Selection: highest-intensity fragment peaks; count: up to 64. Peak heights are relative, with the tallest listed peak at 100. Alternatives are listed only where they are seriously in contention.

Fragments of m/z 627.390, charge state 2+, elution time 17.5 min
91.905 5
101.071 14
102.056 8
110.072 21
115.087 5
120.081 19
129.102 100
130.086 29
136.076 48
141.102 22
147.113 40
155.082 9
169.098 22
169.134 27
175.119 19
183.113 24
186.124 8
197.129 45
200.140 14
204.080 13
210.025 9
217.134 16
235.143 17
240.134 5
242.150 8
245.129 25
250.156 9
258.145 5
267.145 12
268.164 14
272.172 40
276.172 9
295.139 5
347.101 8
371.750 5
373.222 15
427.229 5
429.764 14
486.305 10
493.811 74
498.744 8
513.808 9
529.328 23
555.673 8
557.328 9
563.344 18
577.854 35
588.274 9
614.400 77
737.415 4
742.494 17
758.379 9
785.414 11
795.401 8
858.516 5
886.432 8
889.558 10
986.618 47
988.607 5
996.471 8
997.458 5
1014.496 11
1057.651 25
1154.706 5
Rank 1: VPAPFKPITRK
P(correct): 99%
PTMs: none
Chemical formula: C60H100N16O13
Calculated monoisotopic mass: 1252.7656 Da
Explained intensity: 61%
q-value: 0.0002
Protein: Large ribosomal subunit protein uL16m (MRPL16, Q9NX20)
Position in protein: 124-134
Taxon: Homo sapiens
Measured neutral mass: 1252.765 Da
Labelled peaks:
| m/z | ion |
|---|---|
| 120.081 | immonium F |
| 129.102 | y1-H2O |
| 130.086 | y1-NH3 |
| 141.102 | int. PA-CO |
| 147.113 | y1 |
| 169.098 | int. PA |
| 169.134 | a2 |
| 197.129 | b2 |
| 217.134 | int. PF-CO |
| 245.129 | int. PF |
| 250.156 | b3-H2O |
| 268.164 | b3 |
| 276.172 | int. FK |
| 371.750 | y6(2+) |
| 373.222 | int. PFK |
| 486.305 | int. FKPI |
| 493.811 | y8(2+) |
| 529.328 | y9(2+) |
| 577.854 | y10(2+) |
| 614.400 | y5 |
| 742.494 | y6 |
| 889.558 | y7 |
| 986.618 | y8 |
| 1057.651 | y9 |
| 1154.706 | y10 |

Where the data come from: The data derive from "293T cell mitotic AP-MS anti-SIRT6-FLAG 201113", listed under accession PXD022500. Species: Homo sapiens. The protease here was trypsin. Note that the data were acquired on Q Exactive HF with HCD fragmentation.